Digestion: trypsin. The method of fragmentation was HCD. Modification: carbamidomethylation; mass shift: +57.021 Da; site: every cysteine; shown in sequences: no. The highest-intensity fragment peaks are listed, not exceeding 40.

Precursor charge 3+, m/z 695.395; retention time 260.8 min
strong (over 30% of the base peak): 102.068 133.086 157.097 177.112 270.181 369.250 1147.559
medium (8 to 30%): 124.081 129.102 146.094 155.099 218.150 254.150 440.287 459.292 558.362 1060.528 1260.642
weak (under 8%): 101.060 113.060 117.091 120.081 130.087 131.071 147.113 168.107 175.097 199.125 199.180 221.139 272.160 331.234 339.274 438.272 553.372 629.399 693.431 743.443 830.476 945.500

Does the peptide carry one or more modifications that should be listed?
Yes. Modification(s): carbamylation on the N-terminus.

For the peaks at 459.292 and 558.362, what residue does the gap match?
That is a gap of 99.070, so it matches valine (V) (residue mass 99.068).

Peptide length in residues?
The peptide is 20 residues long.

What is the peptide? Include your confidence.
* (carb)-LLVALGTLISDDSNAVQLAK: almost certain, 99%

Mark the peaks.
y1 (147.113) | y2 (218.150) | y3 (331.234) | y4 (459.292) | y5 (558.362) | y6 (629.399) | y7 (743.443) | y8 (830.476) | y9 (945.500) | y10 (1060.528) | y11 (1147.559) | y12 (1260.642) | b1 (157.097) | b2 (270.181) | b3 (369.250) | b4 (440.287) | b5 (553.372) | y1-NH3 (130.087) | b7-H2O (693.431) | a1 (129.102) | int LGT-H2O (254.150) | int LGT (272.160)

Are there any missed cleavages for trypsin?
Missed cleavages: none.

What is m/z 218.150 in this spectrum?
The peak at m/z 218.150 comes from y2, that is, the last 2 residues (AK), charge 1+.

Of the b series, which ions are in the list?
b1, b2, b3, b4 and b5.

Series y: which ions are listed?
y1, y2, y3, y4, y5, y6, y7, y8, y9, y10, y11 and y12.